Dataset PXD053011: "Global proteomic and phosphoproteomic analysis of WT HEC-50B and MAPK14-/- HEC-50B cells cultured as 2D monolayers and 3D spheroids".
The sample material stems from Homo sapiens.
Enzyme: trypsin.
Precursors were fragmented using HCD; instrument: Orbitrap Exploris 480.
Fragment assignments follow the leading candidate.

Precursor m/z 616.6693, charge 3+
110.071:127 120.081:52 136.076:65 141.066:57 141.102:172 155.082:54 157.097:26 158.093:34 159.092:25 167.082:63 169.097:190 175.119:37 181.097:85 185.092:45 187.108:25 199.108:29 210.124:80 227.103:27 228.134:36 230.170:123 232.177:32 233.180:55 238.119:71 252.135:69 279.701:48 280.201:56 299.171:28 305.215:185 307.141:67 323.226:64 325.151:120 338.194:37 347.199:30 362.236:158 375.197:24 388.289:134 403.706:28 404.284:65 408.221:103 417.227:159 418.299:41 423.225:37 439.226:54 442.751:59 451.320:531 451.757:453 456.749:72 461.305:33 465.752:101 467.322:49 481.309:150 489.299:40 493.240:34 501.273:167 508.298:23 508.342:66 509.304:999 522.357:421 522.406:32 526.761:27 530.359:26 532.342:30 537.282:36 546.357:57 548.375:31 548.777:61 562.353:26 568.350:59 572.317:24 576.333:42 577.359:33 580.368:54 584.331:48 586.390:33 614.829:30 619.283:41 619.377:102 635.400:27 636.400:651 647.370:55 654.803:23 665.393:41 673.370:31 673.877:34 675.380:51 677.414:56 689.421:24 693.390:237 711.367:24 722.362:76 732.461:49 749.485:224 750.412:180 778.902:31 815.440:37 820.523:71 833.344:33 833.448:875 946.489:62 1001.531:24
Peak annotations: 120.081 [Imm-F], 141.102 [internal-PA-CO], 157.097 [internal-PS-CO], 167.082 [internal-PS-H2O], 169.097 [internal-PA], 185.092 [internal-PS], 228.134 [internal-LN], 299.171 [internal-ALN], 305.215 [whole tag], 362.236 [b1], 451.320 [y1], 481.309 [a2], 509.304 [b2], 522.357 [y2], 619.377 [y3-NH3], 636.400 [y3], 665.393 [a4], 675.380 [b4-H2O], 693.390 [b4], 732.461 [y4-NH3], 749.485 [y4], 750.412 [b5], 820.523 [y5], 833.448 [b6-H3PO4], 1001.531 [b8-H3PO4]
Rank 1: [TMTpro]-GFPSGT[Phospho]PALNAK[TMTpro] (near certain)
Modifications: a TMTpro tag on the N-terminus, phosphorylation on T6 and a TMTpro tag on K12
Share of listed intensity explained: 56%
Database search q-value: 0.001
Protein's organism: Homo sapiens
Order not shown by the fragments: P3-S4, T6-P7